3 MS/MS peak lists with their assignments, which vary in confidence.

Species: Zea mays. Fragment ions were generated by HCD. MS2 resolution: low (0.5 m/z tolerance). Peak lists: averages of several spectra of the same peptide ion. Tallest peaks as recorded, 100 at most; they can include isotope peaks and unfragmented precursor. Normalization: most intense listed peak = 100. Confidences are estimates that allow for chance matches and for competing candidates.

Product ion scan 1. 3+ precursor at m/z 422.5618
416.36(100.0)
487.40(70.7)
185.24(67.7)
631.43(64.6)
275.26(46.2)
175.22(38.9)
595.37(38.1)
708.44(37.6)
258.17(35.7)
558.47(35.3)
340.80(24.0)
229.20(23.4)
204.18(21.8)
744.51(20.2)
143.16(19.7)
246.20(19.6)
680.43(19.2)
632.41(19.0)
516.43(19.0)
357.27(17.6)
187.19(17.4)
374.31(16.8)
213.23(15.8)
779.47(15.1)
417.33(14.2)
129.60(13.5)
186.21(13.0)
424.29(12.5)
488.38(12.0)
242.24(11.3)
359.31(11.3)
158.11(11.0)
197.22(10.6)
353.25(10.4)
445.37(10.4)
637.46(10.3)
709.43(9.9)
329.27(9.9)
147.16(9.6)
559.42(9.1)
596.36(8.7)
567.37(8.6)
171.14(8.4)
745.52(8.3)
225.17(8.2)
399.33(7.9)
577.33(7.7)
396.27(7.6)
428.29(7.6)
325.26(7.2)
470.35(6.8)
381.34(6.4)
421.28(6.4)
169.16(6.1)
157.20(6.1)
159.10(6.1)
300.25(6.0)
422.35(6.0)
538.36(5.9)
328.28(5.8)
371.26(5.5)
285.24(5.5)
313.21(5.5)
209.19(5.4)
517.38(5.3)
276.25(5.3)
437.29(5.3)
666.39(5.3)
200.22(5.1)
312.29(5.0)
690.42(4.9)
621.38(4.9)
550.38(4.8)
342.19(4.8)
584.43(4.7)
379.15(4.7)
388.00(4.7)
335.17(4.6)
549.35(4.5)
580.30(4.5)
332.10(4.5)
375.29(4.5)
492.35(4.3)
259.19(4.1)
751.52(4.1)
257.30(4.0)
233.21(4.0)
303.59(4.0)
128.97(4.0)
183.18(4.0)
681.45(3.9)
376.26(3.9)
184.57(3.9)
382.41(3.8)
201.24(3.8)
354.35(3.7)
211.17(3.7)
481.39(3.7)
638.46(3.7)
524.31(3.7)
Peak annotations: 175.22: y1 +R, 246.20: y2 +A, 359.31: y3 +I, 416.36: y4 +G, 487.40: y5 +A, 558.47: y6 +A, 353.25: b4, 481.39: b6 +AG, 538.36: b7 +G, 595.37: b8 +G, 708.44: b9 +L, 779.47: b10 +A, 157.20: y1-H2O, 229.20: y2-NH3, 399.33: y4-NH3, 445.37: b12-H2O^2, 417.33: y4+i, 488.38: y5+i, 559.42: y6+i, 596.36: b8+i, 709.43: b9+i
Potential peptides:
  GASHAGGGLAAGIAR | high
Mods: none | Calculated monoisotopic mass: 1264.6636 Da | Explained intensity: 37% | Residues the ladder does not order: G1-H4, A5-G6

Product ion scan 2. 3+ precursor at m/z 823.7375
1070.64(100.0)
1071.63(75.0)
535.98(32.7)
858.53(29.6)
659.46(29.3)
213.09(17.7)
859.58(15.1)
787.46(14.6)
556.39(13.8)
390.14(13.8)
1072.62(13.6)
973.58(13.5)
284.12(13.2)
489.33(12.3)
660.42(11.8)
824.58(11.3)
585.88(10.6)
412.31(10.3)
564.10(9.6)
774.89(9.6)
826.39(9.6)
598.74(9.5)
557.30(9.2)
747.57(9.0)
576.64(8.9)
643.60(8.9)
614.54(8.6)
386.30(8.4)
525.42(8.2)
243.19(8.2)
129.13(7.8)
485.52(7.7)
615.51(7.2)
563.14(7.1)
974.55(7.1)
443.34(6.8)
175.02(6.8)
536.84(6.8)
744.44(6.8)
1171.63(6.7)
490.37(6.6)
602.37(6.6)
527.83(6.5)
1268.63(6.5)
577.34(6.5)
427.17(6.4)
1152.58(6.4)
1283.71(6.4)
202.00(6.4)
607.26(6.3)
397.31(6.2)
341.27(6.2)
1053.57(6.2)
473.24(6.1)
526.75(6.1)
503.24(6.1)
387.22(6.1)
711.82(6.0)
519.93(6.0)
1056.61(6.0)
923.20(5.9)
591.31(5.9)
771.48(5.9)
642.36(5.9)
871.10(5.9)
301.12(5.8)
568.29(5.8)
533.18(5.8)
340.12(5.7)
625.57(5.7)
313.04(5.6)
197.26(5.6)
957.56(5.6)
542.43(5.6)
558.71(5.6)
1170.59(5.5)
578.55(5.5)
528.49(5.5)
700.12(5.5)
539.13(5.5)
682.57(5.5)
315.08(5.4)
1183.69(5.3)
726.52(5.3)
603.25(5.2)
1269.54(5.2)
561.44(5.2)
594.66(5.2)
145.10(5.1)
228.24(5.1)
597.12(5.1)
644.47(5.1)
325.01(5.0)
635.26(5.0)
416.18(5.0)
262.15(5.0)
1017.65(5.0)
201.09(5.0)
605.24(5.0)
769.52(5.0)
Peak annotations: 390.14: y4, 489.33: y5 +V, 602.37: y6 +L, 659.46: y7 +G, 787.46: y8 +Q, 858.53: y9 +A, 973.58: y10 +D, 1070.64: y11 +P, 535.98: y11^2, 1183.69: y12 +L, 957.56: y19^2, 443.34: b4, 556.39: b5 +L, 744.44: b7 +ST, 642.36: y7-NH3, 769.52: y8-H2O, 1053.57: y11-NH3, 1268.63: b12-H2O, 700.12: b14-H3PO4^2, 643.60: b12^2 or b6, 660.42: y7+i, 859.58: y9+i, 974.55: y10+i, 1071.63: y11+i
Potential peptides:
  KSNILSTSSS[Phospho]NSLPDAQGLVSGAR | very low
  KSNILSTSS[Phospho]SNSLPDAQGLVSGAR | very low
  KSNILSTS[Phospho]SSNSLPDAQGLVSGAR | very low
  KSNILSTSSSNS[Phospho]LPDAQGLVSGAR | very low
These differ only in where the modification sits.

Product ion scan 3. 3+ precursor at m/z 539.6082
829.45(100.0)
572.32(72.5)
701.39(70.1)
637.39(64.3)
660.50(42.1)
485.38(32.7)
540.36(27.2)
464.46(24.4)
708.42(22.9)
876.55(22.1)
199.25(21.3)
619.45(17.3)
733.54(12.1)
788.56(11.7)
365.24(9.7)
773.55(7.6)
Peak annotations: 485.38: y3 +M[Oxidation]YR, 572.32: y4 +S, 701.39: y5 +E, 829.45: y7 +GA, 660.50: b6, 788.56: b7 +Q
Potential peptides:
  KLGTIFQGAESM[Oxidation]YR | fairly high
Mods: oxidation on M12 | Calculated monoisotopic mass: 1615.8028 Da | Explained intensity: 59% | Residues the ladder does not order: K1-F6, G8-A9, M12-R14